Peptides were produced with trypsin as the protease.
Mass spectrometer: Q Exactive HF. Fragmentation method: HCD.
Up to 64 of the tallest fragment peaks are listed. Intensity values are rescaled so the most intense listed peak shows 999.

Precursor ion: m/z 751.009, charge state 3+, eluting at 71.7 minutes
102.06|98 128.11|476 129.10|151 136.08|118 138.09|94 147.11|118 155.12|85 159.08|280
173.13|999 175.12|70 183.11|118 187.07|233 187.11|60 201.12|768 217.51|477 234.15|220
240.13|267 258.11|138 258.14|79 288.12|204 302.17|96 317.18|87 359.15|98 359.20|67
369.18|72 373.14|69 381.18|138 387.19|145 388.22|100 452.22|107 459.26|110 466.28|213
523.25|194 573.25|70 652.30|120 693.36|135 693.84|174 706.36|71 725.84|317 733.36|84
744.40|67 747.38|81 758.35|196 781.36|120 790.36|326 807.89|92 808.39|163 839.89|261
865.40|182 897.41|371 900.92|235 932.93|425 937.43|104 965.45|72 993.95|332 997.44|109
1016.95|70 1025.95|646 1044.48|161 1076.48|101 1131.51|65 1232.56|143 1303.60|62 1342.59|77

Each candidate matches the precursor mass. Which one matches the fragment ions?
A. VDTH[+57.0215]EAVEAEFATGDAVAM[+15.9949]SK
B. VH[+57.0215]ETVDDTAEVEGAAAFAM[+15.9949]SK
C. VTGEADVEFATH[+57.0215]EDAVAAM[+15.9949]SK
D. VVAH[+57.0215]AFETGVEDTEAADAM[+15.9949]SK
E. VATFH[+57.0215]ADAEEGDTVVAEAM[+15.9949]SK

The answer is C, VTGEADVEFATH[+57.0215]EDAVAAM[+15.9949]SK. Match counts for b and y ions: 6 for A, 5 for B, 24 for C, 5 for D and 6 for E.

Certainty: 90%
Peak labels: 102.06 is E immonium, 129.10 is y_1-18, 147.11 is y_1, 159.08 is int TG, 173.13 is a_2, 183.11 is b_2-18, 187.07 is int GE, 201.12 is b_2, 234.15 is y_2, 240.13 is b_3-18, 258.11 is int GEA, 258.14 is b_3, 288.12 is int TGE, 317.18 is y_3-64, 369.18 is b_4-18, 373.14 is int GEAD, 381.18 is y_3, 387.19 is b_4, 388.22 is y_4-64, 452.22 is y_4, 459.26 is y_5-64, 523.25 is y_5, 573.25 is b_6, 652.30 is y_12^2, 693.36 is y_7, 693.84 is y_13-64^2, 725.84 is y_13^2, 781.36 is y_14-18^2, 790.36 is y_14^2, 807.89 is y_15-64^2, 808.39 is y_8, 839.89 is y_15^2, 897.41 is y_16^2, 932.93 is y_17^2, 937.43 is y_9, 965.45 is y_18-64^2, 993.95 is y_19-64^2, 997.44 is y_18^2, 1016.95 is y_19-18^2, 1025.95 is y_19^2, 1044.48 is y_20-64^2, 1076.48 is y_20^2, 1131.51 is y_10, 1232.56 is y_11, 1303.60 is y_12